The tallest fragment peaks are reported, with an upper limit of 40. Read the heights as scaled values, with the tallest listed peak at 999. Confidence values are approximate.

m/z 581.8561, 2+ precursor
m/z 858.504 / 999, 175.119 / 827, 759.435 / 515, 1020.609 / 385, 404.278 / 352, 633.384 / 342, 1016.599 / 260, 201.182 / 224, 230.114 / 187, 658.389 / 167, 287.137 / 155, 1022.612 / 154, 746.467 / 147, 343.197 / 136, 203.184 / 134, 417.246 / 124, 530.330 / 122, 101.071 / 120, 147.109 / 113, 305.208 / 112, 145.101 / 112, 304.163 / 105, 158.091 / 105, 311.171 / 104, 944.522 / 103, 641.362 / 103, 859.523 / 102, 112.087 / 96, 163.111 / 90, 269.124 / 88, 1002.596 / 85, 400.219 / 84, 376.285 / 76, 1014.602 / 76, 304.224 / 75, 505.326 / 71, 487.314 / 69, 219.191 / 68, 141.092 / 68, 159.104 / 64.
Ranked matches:
1. (+304.21)-VTQLLER, 0.99
Chemical formula: C44[13C]7H91N14[15N]O15 | Calculated mass: 1161.7024 Da | Backbone bonds with an ion: 6 of 6 | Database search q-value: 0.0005 | Stretches of unproven order: none
Assignments:
m/z 858.504 / 999 (none), 175.119 / 827 (y1+), 759.435 / 515 (y6+), 1020.609 / 385 (none), 404.278 / 352 (b1+), 633.384 / 342 (b3+), 1016.599 / 260 (none), 201.182 / 224 (none), 230.114 / 187 (internal-TQ), 658.389 / 167 (y5+), 287.137 / 155 (y2-NH3+), 1022.612 / 154 (none), 746.467 / 147 (b4+), 343.197 / 136 (internal-TQL), 203.184 / 134 (none), 417.246 / 124 (y3+), 530.330 / 122 (y4+), 101.071 / 120 (imm Q), 147.109 / 113 (none), 305.208 / 112 (none), 145.101 / 112 (none), 304.163 / 105 (y2+), 158.091 / 105 (y1-NH3+), 311.171 / 104 (none), 944.522 / 103 (none), 641.362 / 103 (y5-NH3+), 859.523 / 102 (none), 112.087 / 96 (imm R-NH3), 163.111 / 90 (none), 269.124 / 88 (none), 1002.596 / 85 (none), 400.219 / 84 (y3-NH3+), 376.285 / 76 (a1+), 1014.602 / 76 (none), 304.224 / 75 (none), 505.326 / 71 (b2+), 487.314 / 69 (b2-H2O+), 219.191 / 68 (none), 141.092 / 68 (none), 159.104 / 64 (none).

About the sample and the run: Taxonomy: Capra hircus. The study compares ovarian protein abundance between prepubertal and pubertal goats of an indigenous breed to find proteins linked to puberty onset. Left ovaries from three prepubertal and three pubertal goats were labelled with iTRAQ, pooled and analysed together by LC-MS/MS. Experimental condition: strain: Anhui white goat; material: ovary; itraq mix: prepubertal and pubertal ovaries. Enzyme used for proteolysis: trypsin. Note that the instrument was Q Exactive HF.